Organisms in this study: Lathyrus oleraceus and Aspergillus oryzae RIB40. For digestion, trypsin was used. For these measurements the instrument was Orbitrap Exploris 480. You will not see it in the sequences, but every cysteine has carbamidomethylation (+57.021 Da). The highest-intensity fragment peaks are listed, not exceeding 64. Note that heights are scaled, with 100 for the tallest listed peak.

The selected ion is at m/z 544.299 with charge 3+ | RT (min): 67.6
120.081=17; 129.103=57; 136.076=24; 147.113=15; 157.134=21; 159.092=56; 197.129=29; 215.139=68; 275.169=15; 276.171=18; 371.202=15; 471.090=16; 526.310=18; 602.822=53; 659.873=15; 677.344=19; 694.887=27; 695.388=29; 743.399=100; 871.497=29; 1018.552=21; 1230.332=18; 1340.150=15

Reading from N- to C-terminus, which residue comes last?
Lysine [K].

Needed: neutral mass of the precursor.
Result 1629.875 Da; calc: (m/z − 1.00728) × 3.

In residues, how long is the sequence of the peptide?
The peptide has 13 residues.

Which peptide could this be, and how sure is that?
EIALWFKPEELQK (high)

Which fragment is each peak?
* 147.113 = y(1)
* 275.169 = y(2)
* 743.399 = y(6)
* 871.497 = y(7)
* 1018.552 = y(8)
* 602.822 = y(9) 2+
* 694.887 = y(11) 2+
* 129.103 = y(1)-H2O
* 215.139 = a(2)
* 276.171 = int FK
* 120.081 = imm. F
* 159.092 = imm. W
* 695.388 = y(11) 2+ iso1

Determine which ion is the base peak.
Ion y(6) is the peak at m/z 743.399: the last 6 residues (PEELQK), charge 1+.

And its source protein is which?
Nucleoside diphosphate kinase (AO090102000558, Q2UA38, Aspergillus oryzae), residues 128 to 140.

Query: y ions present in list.
y1, y2, y6, y7, y8, y9 and y11.